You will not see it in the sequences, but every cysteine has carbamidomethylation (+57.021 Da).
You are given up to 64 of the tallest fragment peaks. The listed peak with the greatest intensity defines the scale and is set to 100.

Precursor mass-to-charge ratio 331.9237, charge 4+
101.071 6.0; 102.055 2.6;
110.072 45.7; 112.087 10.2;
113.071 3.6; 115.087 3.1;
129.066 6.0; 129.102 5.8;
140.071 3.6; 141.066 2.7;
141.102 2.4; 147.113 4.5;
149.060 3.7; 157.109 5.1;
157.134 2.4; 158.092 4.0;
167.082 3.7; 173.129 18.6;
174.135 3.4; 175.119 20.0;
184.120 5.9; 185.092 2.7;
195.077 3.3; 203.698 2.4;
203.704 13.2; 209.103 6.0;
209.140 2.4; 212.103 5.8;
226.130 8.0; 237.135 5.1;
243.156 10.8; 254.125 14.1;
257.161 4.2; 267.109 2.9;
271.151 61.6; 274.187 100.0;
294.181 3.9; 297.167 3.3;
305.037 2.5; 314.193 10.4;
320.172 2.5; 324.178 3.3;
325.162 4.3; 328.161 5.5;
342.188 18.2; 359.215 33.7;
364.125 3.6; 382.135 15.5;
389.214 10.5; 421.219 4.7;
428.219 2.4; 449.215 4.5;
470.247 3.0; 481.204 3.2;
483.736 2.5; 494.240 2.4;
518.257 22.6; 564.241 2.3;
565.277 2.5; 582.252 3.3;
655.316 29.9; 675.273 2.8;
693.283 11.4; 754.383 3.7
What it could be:
* RNAQTVHEDVR	0.99
Modified residues: none
Calculated mass: 1323.6644 Da
Precursor mass error: +1.0 ppm
Bonds covered: 9 of 10
From protein: E3 ubiquitin-protein ligase CHFR (CHFR, Q96EP1)
Location: 279-289
Observed mass: 1323.666 Da
Peak assignments:
101.071 immonium Q
102.055 immonium E
110.072 immonium H
112.087 immonium R-NH3
157.109 y1-H2O
158.092 y1-NH3
175.119 y1
209.140 int VH-CO
237.135 int VH
243.156 a2
254.125 b2-NH3
257.161 y2-NH3
267.109 int HE
271.151 b2
274.187 y2
314.193 a3
324.178 b3-H2O
325.162 b3-NH3
328.161 y5++
342.188 b3
364.125 int HED-H2O
382.135 int HED
389.214 y3
428.219 y7++
470.247 b4
481.204 int VHED
483.736 y8-NH3++
518.257 y4
655.316 y5
754.383 y6

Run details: The sample was taken from Homo sapiens. The sample: strain: U2OS; material: cells; method: Q Exactive HF; fraction: F1. The enzyme used for digestion was trypsin. The experiment used HCD for fragmentation.